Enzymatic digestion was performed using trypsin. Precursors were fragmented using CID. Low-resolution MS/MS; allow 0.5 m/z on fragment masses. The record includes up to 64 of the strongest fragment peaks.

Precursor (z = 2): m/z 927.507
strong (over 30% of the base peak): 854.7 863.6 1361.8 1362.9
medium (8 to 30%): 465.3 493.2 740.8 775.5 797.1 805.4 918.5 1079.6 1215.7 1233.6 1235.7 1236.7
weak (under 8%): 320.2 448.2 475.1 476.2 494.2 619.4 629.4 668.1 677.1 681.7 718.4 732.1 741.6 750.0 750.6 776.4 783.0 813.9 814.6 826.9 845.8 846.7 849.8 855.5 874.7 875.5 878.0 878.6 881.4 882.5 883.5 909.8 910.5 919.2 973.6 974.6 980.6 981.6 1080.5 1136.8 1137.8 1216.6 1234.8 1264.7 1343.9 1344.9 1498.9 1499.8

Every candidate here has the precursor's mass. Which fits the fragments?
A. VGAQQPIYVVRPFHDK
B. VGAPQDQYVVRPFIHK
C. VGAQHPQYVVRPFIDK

Selected: C, VGAQHPQYVVRPFIDK. The b and y ions that match come to 7 for A, 5 for B and 22 for C.

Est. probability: 99%
Peak assignments:
b15++: 854.7
y11: 1361.8
y11 isotope: 1362.9
b5: 493.2
b11: 1235.7
a5: 465.3
b10: 1079.6
b14++: 797.1
y6: 775.5
b13++ or y12-H2O++: 740.8
b11 isotope: 1236.7
parent-H2O++: 918.5
y5: 619.4
y8: 973.6
y12: 1498.9
b8: 881.4
y9: 1136.8
b9: 980.6
y12++: 750.0
y9 isotope: 1137.8
b10 isotope: 1080.5
y12 isotope: 1499.8
y10: 1264.7
y6 isotope: 776.4
b5 isotope: 494.2
y15++: 878.0
y13++: 813.9
b9 isotope: 981.6
y8 isotope: 974.6
b7: 718.4